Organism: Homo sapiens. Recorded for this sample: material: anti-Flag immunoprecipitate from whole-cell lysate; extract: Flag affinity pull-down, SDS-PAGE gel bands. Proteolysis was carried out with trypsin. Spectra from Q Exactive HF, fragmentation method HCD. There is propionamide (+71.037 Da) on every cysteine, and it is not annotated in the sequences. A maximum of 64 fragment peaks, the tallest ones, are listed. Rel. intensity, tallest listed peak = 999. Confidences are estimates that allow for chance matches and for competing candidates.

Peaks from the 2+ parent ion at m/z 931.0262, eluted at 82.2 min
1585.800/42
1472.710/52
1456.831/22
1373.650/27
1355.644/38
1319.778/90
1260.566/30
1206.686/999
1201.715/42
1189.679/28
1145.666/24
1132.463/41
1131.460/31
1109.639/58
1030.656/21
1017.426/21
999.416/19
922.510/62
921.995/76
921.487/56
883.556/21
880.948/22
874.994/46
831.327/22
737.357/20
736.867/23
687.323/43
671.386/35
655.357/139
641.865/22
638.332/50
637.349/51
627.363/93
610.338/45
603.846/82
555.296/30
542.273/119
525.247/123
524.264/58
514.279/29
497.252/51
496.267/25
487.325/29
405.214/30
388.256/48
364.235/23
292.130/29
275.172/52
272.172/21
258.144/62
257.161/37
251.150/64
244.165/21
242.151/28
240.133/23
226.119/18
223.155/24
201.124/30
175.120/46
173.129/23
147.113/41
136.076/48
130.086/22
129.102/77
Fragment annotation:
m/z 175.12: y(1)
m/z 671.39: y(6)
m/z 1109.64: y(10)
m/z 1206.69: y(11)
m/z 603.85: y(11)²⁺
m/z 1319.78: y(12)
m/z 1456.83: y(13)
m/z 292.13: b(2)
m/z 405.21: b(3)
m/z 542.27: b(4)
m/z 655.36: b(5)
m/z 524.26: b(4)-H2O
m/z 525.25: b(4)-NH3
m/z 637.35: b(5)-H2O
m/z 638.33: b(5)-NH3
m/z 514.28: a(4)
m/z 627.36: a(5)
m/z 922.51: precursor-NH3²⁺
m/z 173.13: int SL-CO
m/z 201.12: int SL
m/z 223.16: int LH-CO
m/z 242.15: int LQ
m/z 251.15: int LH
m/z 364.24: int LHL
m/z 136.08: imm. Y
Rank 1: QYLHLPPEIVPASLQR
How sure: 90%
Elemental formula: C86H137N23O23; Calculated mass: 1860.0258 Da; Bonds covered: 7 of 15; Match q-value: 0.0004; Protein: Plectin (PLEC, Q15149); Taxon: Homo sapiens; Neutral mass: 1860.038 Da; Order not shown by the fragments: Q1-Y2, P7-V10, P11-Q15